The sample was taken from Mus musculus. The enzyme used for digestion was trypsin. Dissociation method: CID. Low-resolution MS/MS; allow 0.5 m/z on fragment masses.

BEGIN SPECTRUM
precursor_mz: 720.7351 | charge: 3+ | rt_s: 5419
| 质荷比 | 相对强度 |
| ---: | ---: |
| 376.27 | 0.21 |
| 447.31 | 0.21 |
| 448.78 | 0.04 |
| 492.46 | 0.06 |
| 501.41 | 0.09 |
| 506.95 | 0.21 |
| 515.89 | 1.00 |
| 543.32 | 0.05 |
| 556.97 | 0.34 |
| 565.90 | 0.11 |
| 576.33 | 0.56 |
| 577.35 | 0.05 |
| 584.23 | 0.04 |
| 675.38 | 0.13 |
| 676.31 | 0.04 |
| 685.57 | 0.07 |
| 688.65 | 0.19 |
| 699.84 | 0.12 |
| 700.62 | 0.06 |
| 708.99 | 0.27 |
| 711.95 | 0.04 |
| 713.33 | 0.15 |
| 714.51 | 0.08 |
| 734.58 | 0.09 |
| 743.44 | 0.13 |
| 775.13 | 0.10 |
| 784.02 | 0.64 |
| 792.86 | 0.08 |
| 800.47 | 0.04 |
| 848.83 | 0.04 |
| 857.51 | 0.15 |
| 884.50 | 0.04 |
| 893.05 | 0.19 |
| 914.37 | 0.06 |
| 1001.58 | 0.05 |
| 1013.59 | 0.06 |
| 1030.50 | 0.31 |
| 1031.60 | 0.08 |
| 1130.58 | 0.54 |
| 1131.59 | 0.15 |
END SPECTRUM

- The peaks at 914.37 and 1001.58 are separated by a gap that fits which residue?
  The peaks are 87.21 apart, matching serine (S) with residue mass 87.03.

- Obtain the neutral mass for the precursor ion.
  2159.183 Da, from (m/z − 1.00728) × 3.

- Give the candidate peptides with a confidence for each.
  - [+229.1629]-SLLGLSNSEPNGSVEAK[+229.1629]: 99%

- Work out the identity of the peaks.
  376.27 [y1]; 447.31 [y2]; 576.33 [y3]; 675.38 [y4]; 1030.50 [y8]; 515.89 [y8(2+)]; 543.32 [b3]; 713.33 [b5]; 800.47 [b6]; 914.37 [b7]; 1001.58 [b8]; 501.41 [b8(2+)]; 1130.58 [b9]; 565.90 [b9(2+)]; 699.84 [b12(2+)]; 743.44 [b13(2+)]; 792.86 [b14(2+)]; 893.05 [b16(2+)]; 1013.59 [y8-NH3]; 506.95 [y8-H2O(2+)]; 492.46 [b8-H2O(2+)]; 556.97 [b9-H2O(2+)]; 734.58 [b13-H2O(2+)]; 784.02 [b14-H2O(2+)]; 577.35 [y3 iso1]; 676.31 [y4 iso1]; 714.51 [b5 iso1]; 1031.60 [y8 iso1]; 1131.59 [b9 iso1]

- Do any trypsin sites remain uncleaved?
  Zero missed sites.

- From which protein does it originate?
  Striatin-3 (Strn3, Q9ERG2), residues 202 to 218.

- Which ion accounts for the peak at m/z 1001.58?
  m/z 1001.58 corresponds to b8, i.e. the first 8 residues (SLLGLSNS), charge 1+.